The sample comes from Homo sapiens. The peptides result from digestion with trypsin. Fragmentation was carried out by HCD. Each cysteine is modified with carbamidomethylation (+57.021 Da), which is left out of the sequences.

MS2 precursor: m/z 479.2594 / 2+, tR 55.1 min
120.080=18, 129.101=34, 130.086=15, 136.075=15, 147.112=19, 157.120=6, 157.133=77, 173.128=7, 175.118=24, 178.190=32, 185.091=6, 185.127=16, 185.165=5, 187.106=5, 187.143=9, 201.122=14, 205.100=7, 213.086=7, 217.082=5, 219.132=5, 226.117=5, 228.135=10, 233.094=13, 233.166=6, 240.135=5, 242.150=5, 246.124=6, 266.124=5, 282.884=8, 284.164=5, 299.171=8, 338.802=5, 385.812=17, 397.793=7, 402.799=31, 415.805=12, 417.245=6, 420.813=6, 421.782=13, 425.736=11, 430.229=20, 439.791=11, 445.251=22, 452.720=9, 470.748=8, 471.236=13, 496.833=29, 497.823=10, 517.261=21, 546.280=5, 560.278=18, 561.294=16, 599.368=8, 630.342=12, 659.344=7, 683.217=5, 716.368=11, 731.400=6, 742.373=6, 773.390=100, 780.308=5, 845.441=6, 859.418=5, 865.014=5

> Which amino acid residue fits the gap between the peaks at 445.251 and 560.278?
The observed gap, 115.027, agrees with the residue mass of aspartate (D), 115.027.

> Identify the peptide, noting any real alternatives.
AIGGVDGNVR, 0.99

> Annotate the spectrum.
175.118 y1
445.251 y4
560.278 y5
659.344 y6
716.368 y7
773.390 y8
185.127 b2
242.150 b3
299.171 b4
157.133 a2
470.748 precursor-NH3²⁺
228.135 internal IGG